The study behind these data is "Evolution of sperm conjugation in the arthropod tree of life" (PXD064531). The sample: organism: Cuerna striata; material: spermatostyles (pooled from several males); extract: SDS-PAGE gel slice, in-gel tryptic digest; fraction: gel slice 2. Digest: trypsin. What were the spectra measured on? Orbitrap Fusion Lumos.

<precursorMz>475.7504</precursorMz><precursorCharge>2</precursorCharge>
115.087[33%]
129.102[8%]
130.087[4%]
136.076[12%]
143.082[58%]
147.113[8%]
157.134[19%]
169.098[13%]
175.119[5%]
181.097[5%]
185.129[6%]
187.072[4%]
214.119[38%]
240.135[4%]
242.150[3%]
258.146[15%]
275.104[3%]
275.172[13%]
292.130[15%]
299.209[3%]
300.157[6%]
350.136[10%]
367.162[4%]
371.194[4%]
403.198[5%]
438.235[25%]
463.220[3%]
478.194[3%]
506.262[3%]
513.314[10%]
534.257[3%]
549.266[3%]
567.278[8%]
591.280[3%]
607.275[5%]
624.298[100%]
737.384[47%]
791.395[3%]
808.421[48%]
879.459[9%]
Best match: AAALGEYQK
Assignment confidence: very high
Alternative assignments: n/a
Molecular formula: C42H67N11O14 | Monoisotopic mass: 949.4869 Da | Precursor error: -0.7 ppm | Share of listed intensity explained: 90% | Bonds covered: 8 of 8 | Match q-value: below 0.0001 | From protein: Fructose-bisphosphate aldolase (g.28722, A0A1B6FL84)
Fragment matches:
ion	m/z
a2	115.087
y1-18	129.102
y1-17	130.087
immonium Y	136.076
b2	143.082
y1	147.113
internal AL-28	157.134
internal AL	185.129
internal GE	187.072
b3	214.119
internal ALG	242.150
y2-17	258.146
y2	275.172
internal YQ	292.130
internal LGE	300.157
internal GEY	350.136
internal ALGE	371.194
y3	438.235
internal LGEY	463.220
internal GEYQ	478.194
y4-18	549.266
y4	567.278
y5-17	607.275
y5	624.298
y6	737.384
y7-17	791.395
y7	808.421
y8	879.459